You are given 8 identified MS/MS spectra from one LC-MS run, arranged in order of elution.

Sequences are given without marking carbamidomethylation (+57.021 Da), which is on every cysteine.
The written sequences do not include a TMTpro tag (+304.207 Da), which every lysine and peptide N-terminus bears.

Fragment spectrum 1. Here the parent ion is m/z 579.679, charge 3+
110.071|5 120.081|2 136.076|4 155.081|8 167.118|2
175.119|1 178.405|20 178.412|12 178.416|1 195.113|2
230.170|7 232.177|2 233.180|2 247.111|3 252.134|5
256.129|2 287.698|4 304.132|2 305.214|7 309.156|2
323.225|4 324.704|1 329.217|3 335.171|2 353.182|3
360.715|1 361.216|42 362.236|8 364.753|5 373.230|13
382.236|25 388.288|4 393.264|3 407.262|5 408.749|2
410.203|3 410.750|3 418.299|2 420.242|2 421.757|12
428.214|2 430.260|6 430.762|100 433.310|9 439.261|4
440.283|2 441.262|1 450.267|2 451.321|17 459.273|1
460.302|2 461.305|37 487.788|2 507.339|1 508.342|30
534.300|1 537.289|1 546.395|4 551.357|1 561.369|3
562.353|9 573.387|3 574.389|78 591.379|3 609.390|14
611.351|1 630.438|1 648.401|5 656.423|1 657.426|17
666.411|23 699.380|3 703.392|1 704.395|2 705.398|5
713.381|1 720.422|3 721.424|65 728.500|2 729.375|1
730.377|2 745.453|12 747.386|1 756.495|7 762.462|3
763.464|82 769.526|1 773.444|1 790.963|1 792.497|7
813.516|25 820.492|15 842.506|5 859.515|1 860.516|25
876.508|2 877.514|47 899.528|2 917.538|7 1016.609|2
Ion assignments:
451.32 → y1
508.34 → y2
609.39 → y3
666.41 → y4
763.46 → y5
382.24 → y5^2
860.52 → y6
430.76 → y6^2
917.54 → y7
459.27 → y7^2
1016.61 → y8
362.24 → b1
461.31 → b2
574.39 → b3
721.42 → b4
820.49 → b5
877.51 → b6
591.38 → y3-H2O
648.40 → y4-H2O
324.70 → y4-H2O^2
745.45 → y5-H2O
373.23 → y5-H2O^2
842.51 → y6-H2O
421.76 → y6-H2O^2
899.53 → y7-H2O
450.27 → y7-H2O^2
657.43 → b4-CH4SO
756.50 → b5-CH4SO
813.52 → b6-CH4SO
433.31 → a2
546.40 → a3
792.50 → a5
155.08 → int(GP)
167.12 → int(PP-CO)
195.11 → int(PP)
247.11 → int(M[Oxidation]V)
252.13 → int(GPP)
256.13 → int(PGT)
304.13 → int(M[Oxidation]VG)
309.16 → int(GPPG)
353.18 → int(PPGT)
410.20 → int(PPGTG)
305.21 → whole tag
Top candidate: GVLM[Oxidation]VGPPGTGK
Match probability: 0.99

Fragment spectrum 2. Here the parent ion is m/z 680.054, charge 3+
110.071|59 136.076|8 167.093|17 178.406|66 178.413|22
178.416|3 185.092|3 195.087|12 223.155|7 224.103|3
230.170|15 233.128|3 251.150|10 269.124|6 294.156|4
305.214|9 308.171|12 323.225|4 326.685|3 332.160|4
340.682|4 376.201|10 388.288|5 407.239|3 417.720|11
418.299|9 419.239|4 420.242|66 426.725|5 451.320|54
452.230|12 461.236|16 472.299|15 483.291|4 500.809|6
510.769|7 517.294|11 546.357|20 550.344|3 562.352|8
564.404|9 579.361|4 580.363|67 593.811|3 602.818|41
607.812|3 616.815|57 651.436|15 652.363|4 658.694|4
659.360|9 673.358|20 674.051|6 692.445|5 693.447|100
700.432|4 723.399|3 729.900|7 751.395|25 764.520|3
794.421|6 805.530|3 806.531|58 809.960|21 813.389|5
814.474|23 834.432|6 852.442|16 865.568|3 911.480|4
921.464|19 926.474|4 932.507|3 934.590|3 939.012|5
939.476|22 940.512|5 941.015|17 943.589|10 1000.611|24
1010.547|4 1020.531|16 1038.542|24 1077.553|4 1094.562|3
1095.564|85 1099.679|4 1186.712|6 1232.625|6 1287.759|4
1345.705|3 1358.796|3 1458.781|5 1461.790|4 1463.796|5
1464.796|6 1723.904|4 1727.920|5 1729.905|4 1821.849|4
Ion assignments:
451.32 → y1
580.36 → y2
693.45 → y3
806.53 → y4
943.59 → y5
472.30 → y5^2
1000.61 → y6
500.81 → y6^2
1099.68 → y7
550.34 → y7^2
1186.71 → y8
1287.76 → y9
1358.80 → y10
809.96 → y12^2
420.24 → b1
517.29 → b2
751.40 → b4
852.44 → b5
939.48 → b6
1038.54 → b7
1095.56 → b8
1232.63 → b9
616.82 → b9^2
1345.71 → b10
673.36 → b10^2
1458.78 → b11
729.90 → b11^2
794.42 → b12^2
562.35 → y2-H2O
834.43 → b5-H2O
921.46 → b6-H2O
1020.53 → b7-H2O
1077.55 → b8-H2O
607.81 → b9-H2O^2
652.36 → a3
723.40 → a4
911.48 → a6
1010.55 → a7
674.05 → precursor-H2O^3
167.09 → int(GH-CO)
195.09 → int(GH)
223.16 → int(HL-CO)
251.15 → int(HL)
294.16 → int(VGH)
308.17 → int(GHL)
332.16 → int(PYA)
407.24 → int(VGHL)
110.07 → imm H
136.08 → imm Y
305.21 → whole tag
Top candidate: DPYATSVGHLIEK
Match probability: 0.99

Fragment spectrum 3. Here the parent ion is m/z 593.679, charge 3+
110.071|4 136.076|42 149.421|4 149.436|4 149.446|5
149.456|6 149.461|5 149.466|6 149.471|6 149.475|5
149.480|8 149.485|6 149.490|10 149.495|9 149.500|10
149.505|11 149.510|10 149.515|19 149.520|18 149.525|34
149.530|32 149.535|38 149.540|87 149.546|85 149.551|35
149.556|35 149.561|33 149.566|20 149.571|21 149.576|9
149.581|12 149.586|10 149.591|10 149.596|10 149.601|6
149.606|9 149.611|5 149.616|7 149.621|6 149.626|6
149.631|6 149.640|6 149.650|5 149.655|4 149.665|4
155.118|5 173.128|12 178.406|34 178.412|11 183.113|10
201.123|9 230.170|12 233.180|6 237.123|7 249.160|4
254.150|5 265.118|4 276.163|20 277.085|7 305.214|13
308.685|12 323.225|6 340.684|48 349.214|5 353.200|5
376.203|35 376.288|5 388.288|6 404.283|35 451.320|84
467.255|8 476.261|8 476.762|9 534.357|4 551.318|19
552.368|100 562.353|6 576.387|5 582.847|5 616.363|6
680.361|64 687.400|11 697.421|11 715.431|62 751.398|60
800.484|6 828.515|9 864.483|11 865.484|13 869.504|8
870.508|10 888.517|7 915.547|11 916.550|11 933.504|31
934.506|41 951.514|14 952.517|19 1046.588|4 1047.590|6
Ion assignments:
451.32 → y1
552.37 → y2
715.43 → y3
828.52 → y4
915.55 → y5
404.28 → b1
551.32 → b2
680.36 → b3
751.40 → b4
864.48 → b5
951.51 → b6
534.36 → y2-H2O
697.42 → y3-H2O
349.21 → y3-H2O^2
616.36 → b3-CH4SO
687.40 → b4-CH4SO
800.48 → b5-CH4SO
933.50 → b6-H2O
1046.59 → b7-H2O
376.29 → a1
136.08 → imm Y
305.21 → whole tag
916.55 → y5+i
Top candidate: VM[Oxidation]EALSLYTK
Match probability: 0.99

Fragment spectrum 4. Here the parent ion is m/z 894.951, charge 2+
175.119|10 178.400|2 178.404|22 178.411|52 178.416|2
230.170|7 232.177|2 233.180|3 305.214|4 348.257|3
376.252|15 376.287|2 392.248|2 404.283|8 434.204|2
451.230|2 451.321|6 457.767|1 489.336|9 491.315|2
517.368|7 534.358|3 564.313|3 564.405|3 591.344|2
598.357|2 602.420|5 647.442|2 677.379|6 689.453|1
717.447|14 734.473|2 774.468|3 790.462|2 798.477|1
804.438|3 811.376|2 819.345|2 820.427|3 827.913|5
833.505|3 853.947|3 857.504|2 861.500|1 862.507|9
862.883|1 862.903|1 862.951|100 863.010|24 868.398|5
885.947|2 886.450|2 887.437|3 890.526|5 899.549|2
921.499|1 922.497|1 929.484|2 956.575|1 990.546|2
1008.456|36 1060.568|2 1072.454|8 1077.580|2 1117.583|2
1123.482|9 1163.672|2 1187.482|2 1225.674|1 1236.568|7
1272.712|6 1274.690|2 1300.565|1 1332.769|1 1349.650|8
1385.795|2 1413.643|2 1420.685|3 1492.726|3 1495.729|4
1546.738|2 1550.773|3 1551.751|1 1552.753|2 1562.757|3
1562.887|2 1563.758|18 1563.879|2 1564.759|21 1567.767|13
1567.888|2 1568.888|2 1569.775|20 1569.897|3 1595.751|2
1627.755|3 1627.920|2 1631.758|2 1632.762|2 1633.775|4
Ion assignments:
175.12 → y1
451.23 → y3
564.31 → y4
811.38 → y6
868.40 → y7
1072.45 → y9
1187.48 → y10
1300.57 → y11
1413.64 → y12
376.25 → b1
489.34 → b2
602.42 → b3
717.45 → b4
774.47 → b5
921.50 → b6
434.20 → y3-NH3
1008.46 → y9-CH4SO
1123.48 → y10-CH4SO
1236.57 → y11-CH4SO
1349.65 → y12-CH4SO
857.50 → b6-CH4SO
348.26 → a1
689.45 → a4
862.95 → precursor-CH4SO^2
885.95 → precursor-H2O^2
305.21 → whole tag
886.45 → precursor-H2O^2+i
922.50 → b6+i
Top candidate: ALLDGM[Oxidation]GSCLFER
Match probability: 0.90

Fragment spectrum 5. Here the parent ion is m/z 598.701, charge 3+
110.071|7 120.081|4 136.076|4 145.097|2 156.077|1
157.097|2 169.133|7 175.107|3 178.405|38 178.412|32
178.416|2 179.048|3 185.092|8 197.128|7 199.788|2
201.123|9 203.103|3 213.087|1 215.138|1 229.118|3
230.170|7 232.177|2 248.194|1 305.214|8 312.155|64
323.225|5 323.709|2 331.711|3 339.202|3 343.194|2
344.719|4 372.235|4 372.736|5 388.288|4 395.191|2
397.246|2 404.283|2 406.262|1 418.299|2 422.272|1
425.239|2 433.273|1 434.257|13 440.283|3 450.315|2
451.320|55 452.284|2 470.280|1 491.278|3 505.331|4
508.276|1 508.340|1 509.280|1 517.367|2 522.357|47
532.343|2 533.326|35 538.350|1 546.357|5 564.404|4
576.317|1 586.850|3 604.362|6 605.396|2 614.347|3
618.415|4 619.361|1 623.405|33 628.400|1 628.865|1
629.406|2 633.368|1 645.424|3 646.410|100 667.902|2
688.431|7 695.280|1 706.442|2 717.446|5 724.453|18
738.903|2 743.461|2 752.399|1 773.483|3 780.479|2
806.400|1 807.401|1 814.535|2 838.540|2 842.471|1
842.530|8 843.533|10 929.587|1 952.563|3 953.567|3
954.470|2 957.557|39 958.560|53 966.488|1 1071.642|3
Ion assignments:
451.32 → y1
522.36 → y2
623.41 → y3
724.45 → y4
952.56 → y6
434.26 → b1
533.33 → b2
646.41 → b3
743.46 → b4
842.53 → b5
957.56 → b6
605.40 → y3-H2O
706.44 → y4-H2O
628.40 → b3-H2O
406.26 → a1
505.33 → a2
618.42 → a3
814.54 → a5
169.13 → int(PV-CO)
175.11 → int(TT-CO)
185.09 → int(TT-H2O)
197.13 → int(PV)
201.12 → int(DI-CO)
203.10 → int(TT)
215.14 → int(IT)
229.12 → int(DI)
312.16 → int(PVD)
425.24 → int(LPVD)
305.21 → whole tag
953.57 → y6+i
Top candidate: EVLPVDITTAK
Match probability: 0.99

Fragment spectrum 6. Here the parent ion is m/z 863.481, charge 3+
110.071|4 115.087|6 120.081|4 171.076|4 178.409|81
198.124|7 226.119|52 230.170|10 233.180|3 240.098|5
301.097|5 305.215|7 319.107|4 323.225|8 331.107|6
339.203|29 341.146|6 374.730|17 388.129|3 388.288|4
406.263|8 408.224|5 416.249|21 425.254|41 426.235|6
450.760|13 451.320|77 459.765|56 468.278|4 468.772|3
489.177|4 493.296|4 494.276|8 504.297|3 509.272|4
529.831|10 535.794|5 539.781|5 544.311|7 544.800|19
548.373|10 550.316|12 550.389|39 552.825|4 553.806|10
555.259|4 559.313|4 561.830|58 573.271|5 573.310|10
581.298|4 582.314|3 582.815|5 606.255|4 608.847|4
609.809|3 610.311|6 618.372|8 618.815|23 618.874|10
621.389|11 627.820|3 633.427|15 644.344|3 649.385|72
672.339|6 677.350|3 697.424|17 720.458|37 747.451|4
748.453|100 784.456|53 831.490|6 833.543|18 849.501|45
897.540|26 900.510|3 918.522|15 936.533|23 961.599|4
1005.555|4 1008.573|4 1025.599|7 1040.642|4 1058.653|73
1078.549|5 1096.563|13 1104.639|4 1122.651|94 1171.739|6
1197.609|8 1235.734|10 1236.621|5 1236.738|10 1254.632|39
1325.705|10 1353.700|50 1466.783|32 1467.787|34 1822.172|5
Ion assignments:
451.32 → y1
550.39 → y2
697.42 → y3
784.46 → y4
897.54 → y5
1025.60 → y6
1122.65 → y7
561.83 → y7^2
1235.73 → y8
618.37 → y8^2
406.26 → b1
493.30 → b2
550.32 → b3
649.39 → b4
748.45 → b5
849.50 → b6
936.53 → b7
1096.56 → b8
1197.61 → b9
1254.63 → b10
1353.70 → b11
1466.78 → b12
633.43 → y3-CH4SO
833.54 → y5-CH4SO
961.60 → y6-CH4SO
1008.57 → y6-NH3
504.30 → y6-H2O^2
1058.65 → y7-CH4SO
1104.64 → y7-H2O
529.83 → y7-CH4SO^2
552.83 → y7-H2O^2
1171.74 → y8-CH4SO
831.49 → b6-H2O
918.52 → b7-H2O
1078.55 → b8-H2O
1236.62 → b10-H2O
621.39 → a4
720.46 → a5
1325.71 → a11
198.12 → int(PQ-CO)
226.12 → int(PQ)
301.10 → int(CTG-H2O)
319.11 → int(CTG)
339.20 → int(LPQ)
426.24 → int(PQLS)
573.27 → int(PQLSM[Oxidation])
672.34 → int(PQLSM[Oxidation]V)
305.22 → whole tag
618.87 → y8^2+i
1236.74 → y8+i
1467.79 → b12+i
Top candidate: TSGVVTSCTGVLPQLSM[Oxidation]VK
Match probability: 0.99

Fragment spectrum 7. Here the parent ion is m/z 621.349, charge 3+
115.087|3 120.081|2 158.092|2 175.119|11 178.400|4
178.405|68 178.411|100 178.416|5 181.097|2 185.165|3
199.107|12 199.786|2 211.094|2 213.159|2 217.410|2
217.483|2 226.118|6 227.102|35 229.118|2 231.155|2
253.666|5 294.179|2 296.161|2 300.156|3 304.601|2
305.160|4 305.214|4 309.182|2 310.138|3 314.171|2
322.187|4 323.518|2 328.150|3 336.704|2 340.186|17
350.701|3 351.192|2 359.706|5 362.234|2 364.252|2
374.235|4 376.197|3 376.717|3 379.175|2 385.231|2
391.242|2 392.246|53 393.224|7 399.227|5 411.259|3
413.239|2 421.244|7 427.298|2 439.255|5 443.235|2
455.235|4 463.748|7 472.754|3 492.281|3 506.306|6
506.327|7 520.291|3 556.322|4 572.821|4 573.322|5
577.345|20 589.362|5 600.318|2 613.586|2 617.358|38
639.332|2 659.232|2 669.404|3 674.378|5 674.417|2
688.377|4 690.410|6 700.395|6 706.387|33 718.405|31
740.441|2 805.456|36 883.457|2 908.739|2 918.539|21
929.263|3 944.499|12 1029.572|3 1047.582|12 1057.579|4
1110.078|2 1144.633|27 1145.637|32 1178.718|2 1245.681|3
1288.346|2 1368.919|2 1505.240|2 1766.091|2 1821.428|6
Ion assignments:
175.12 → y1
322.19 → y2
393.22 → y3
506.31 → y4
577.35 → y5
706.39 → y6
805.46 → y7
918.54 → y8
1047.58 → y9
1144.63 → y10
572.82 → y10^2
1245.68 → y11
392.25 → b1
617.36 → b3
718.41 → b4
944.50 → b6
1057.58 → b7
158.09 → y1-NH3
305.16 → y2-NH3
376.20 → y3-NH3
688.38 → y6-H2O
1029.57 → y9-H2O
700.40 → b4-H2O
364.25 → a1
589.36 → a3
690.41 → a4
181.10 → int(TP-H2O)
185.17 → int(LV-CO)
199.11 → int(TP)
213.16 → int(LV)
226.12 → int(PQ)
227.10 → int(PE)
229.12 → int(VE)
296.16 → int(EAL-H2O)
300.16 → int(VEA)
310.14 → int(TPE-H2O)
314.17 → int(EAL)
328.15 → int(TPE)
340.19 → int(PEL)
413.24 → int(LVEA)
439.26 → int(PELV)
639.33 → int(PELVEA)
120.08 → imm F
305.21 → whole tag
573.32 → y10^2+i
1145.64 → y10+i
Top candidate: SPQTPELVEALAFR
Match probability: 0.99

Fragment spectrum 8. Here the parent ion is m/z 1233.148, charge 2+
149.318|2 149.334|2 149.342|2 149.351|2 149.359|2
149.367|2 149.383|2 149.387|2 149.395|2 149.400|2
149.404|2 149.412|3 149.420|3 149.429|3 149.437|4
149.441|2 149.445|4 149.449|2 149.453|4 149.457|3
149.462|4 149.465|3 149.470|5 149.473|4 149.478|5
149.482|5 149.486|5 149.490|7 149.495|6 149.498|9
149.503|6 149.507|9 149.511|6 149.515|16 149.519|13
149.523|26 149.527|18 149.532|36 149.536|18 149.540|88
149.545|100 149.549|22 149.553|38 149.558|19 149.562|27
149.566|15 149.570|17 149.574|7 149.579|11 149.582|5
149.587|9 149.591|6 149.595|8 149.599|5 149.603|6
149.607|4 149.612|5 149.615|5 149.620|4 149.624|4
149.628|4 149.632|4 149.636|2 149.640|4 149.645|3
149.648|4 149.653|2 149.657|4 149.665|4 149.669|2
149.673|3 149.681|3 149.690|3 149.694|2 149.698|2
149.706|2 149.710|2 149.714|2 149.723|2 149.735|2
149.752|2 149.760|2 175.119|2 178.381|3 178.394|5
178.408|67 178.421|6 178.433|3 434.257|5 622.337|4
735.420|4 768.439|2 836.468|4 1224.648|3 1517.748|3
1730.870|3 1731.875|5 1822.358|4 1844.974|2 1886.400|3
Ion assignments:
175.12 → y1
768.44 → y6
1730.87 → y14
434.26 → b1
622.34 → b3
735.42 → b4
836.47 → b5
1731.88 → y14+i
Top candidate: ESTITLQQAEYEFLSFVR
Match probability: 0.90

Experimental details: Sample organism: Homo sapiens. Recorded for this sample: strain: HCT116; material: cell lysate; extract: soluble fraction after 48-58 °C heat gradient; multiplexed treatments: water control, O-acetyl-ADP-ribose, ADP-ribose, nicotinamide, NAD, AMP (1 mM each). The peptides result from digestion with trypsin. Fragmentation was carried out by HCD, with Orbitrap Fusion Lumos as the instrument.